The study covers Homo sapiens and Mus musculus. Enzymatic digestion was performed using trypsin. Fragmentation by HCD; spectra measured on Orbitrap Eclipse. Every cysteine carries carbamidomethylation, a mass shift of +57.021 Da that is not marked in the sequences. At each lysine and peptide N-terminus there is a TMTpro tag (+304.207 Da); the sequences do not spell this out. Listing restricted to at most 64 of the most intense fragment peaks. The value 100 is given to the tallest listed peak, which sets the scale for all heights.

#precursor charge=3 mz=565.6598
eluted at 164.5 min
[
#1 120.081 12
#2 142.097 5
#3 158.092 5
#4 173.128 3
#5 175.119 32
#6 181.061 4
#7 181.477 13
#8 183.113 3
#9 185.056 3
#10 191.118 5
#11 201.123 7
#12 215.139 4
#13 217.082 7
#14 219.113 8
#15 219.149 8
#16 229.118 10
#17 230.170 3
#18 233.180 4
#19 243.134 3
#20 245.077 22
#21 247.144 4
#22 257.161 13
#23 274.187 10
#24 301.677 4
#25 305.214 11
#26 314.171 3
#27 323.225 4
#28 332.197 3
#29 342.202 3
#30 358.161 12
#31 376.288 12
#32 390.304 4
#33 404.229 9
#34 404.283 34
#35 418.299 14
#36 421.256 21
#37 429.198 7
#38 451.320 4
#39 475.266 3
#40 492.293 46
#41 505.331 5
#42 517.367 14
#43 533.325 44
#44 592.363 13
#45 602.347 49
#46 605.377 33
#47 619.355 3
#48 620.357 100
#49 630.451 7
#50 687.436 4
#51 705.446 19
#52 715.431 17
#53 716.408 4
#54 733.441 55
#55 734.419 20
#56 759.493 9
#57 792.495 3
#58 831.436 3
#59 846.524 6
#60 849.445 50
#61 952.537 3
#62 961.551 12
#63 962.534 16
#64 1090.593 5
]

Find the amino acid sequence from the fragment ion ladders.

With a charge of 3+, the precursor at m/z 565.6598 amounts to 1693.958 Da as a neutral molecule.

y fragments, read from the C-terminus, starting with one water and one proton (19.018):
y1 175.119: +156.101 = R
y2 274.187: +99.068 = V
y3 421.256: +147.069 = F
y4 492.293: +71.037 = A
y5 605.377: +113.084 = L/I
y6 734.419: +129.042 = E
y7 849.445: +115.026 = D
y8 962.534: +113.089 = L/I
What remains between the final y ion and the whole peptide (MH+)? 732.43 = a gap of unknown composition

Start at 1.007 (a proton) and follow the b series from the N-terminus:
b1 404.283: +403.276 = V with the terminal +304.21
b2 533.325: +129.042 = E
b3 620.357: +87.032 = S
b4 733.441: +113.084 = L/I
b5 846.524: +113.083 = L/I
b6 961.551: +115.027 = D
b7 1090.593: +129.042 = E

Answer: the peptide is VESLLDELAFVR, with calculated mass 1693.958 Da. Caveat: nothing in these steps tells L from I.

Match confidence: 0.99
Assignments: 620.357 b3 | 733.441 b4 | 849.445 y7 | 602.347 b3-H2O | 492.293 y4 | 533.325 b2 | 404.283 b1 | 605.377 y5 | 175.119 y1 | 245.077 internal DE | 421.256 y3 | 734.419 y6 | 705.446 a4 | 715.431 b4-H2O | 962.534 y8 | 257.161 y2-NH3 | 592.363 a3 | 358.161 internal LDE | 376.288 a1 | 961.551 b6 | 120.081 Imm-F | 305.214 tag ion | 229.118 internal LD | 274.187 y2 | 404.229 y3-NH3 | 219.113 internal AF | 219.149 internal FV-CO | 217.082 internal ES | 429.198 internal DELA | 201.123 internal SL | 846.524 b5 | 158.092 y1-NH3 | 1090.593 b7 | 505.331 a2 | 191.118 internal AF-CO | 247.144 internal FV | 716.408 y6-H2O | 215.139 internal EL-CO | 173.128 internal SL-CO | 475.266 y4-NH3 | 342.202 internal LLD | 332.197 internal LAF | 183.113 internal SL-H2O | 314.171 internal ELA | 243.134 internal EL | 831.436 y7-H2O